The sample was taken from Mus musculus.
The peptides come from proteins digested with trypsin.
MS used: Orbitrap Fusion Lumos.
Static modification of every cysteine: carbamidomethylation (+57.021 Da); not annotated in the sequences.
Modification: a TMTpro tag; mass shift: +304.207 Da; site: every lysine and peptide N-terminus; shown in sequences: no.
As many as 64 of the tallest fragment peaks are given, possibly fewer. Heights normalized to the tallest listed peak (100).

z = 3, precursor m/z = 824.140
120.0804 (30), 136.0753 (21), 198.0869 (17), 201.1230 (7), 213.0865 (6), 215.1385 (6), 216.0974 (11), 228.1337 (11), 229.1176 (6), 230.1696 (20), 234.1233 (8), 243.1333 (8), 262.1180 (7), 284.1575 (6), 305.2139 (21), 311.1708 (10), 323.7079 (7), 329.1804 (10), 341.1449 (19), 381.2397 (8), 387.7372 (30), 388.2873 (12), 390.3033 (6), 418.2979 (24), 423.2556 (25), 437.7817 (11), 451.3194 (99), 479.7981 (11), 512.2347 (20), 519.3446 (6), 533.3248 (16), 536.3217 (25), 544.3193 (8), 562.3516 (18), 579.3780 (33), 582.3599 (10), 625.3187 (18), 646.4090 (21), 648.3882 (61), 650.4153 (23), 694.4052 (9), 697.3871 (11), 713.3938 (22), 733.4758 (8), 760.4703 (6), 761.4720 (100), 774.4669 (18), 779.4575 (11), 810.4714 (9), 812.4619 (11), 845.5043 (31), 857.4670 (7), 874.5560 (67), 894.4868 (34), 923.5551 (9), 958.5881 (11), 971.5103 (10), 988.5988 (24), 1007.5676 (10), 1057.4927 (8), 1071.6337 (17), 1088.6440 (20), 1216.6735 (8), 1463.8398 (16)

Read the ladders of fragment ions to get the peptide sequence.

The precursor, m/z 824.140 with charge state 3+, has neutral mass 2469.398 Da.

Reading from the C-terminal end, the y series starts at water plus a proton (19.018):
y1 451.3194: +432.3016 = K(+304.21)
y2 579.3780: +128.0586 = Q
y3 650.4153: +71.0373 = A
y4 779.4575: +129.0422 = E
y5 894.4868: +115.0293 = D
y6 1007.5676: +113.0808 = L/I
From the final y ion to the full peptide (MH+): 1462.84 = an unresolved gap

Starting from a proton (1.007), the b series reads from the N-terminus:
b1 418.2979: +417.2906 = L/I with the terminal +304.21
b2 519.3446: +101.0467 = T
b3 648.3882: +129.0436 = E
b4 761.4720: +113.0838 = L/I
b5 874.5560: +113.0840 = L/I
b6 988.5988: +114.0428 = N
b ion 1463.8398: +475.2410 = an unresolved gap

These steps get as far as LTELLN(475.2410 Da)LDEAQK, leaving the gaps open. Leu and Ile weigh the same, so both are written L.

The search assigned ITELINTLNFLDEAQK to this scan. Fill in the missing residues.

Gap 475.2410 -> TLNF (475.243)
Calculated mass 2469.398 Da; observed 2469.398 Da.

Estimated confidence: confident, 99%
Fragment assignments: imm. F (120.08), int. NT-H2O (198.09), int. LD-CO (201.12), int. TL (215.14), int. NT (216.10), int. IN (228.13), int. LD (229.12), int. NF-CO (234.12), int. EL (243.13), int. NF (262.12), cleaved tag (305.21), int. INT-H2O (311.17), int. INT (329.18), a1 (390.30), b1 (418.30), y1 (451.32), b2 (519.34), y2-NH3 (562.35), y2 (579.38), b3 (648.39), y3 (650.42), a4 (733.48), b4 (761.47), y4 (779.46), b5 (874.56), y5 (894.49), b6 (988.60), y6 (1007.57), b7-H2O (1071.63), b10 (1463.84)